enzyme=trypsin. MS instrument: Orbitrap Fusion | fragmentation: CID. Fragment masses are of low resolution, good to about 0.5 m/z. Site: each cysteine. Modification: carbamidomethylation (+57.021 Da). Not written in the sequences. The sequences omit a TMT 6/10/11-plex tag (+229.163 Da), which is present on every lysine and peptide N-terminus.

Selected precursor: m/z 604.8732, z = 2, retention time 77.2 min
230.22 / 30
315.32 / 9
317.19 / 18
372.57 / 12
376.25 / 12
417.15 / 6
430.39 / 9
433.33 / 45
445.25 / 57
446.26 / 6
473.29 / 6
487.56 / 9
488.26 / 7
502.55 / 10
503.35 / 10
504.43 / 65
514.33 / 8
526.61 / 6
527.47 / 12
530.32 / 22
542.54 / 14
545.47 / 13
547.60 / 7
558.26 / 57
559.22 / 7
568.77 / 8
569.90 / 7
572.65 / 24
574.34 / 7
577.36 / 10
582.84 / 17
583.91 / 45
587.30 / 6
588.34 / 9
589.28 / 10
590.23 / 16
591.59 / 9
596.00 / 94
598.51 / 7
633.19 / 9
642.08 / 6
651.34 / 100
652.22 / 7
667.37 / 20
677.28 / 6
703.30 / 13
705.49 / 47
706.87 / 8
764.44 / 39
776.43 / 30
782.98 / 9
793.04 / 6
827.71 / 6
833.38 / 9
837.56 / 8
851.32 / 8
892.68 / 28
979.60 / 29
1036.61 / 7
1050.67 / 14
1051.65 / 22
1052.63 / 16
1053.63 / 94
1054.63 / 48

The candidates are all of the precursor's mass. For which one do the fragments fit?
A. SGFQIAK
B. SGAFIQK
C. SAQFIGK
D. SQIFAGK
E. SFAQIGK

Answer D: SQIFAGK.

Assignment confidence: 99%
Peak identities: 376.25 y1; 433.33 y2; 504.43 y3; 651.34 y4; 764.44 y5; 892.68 y6; 317.19 b1; 445.25 b2; 558.26 b3; 705.49 b4; 776.43 b5; 833.38 b6; 417.15 a2; 530.32 a3; 596.00 precursor-H2O++; 446.26 b2 13C; 559.22 b3 13C; 652.22 y4 13C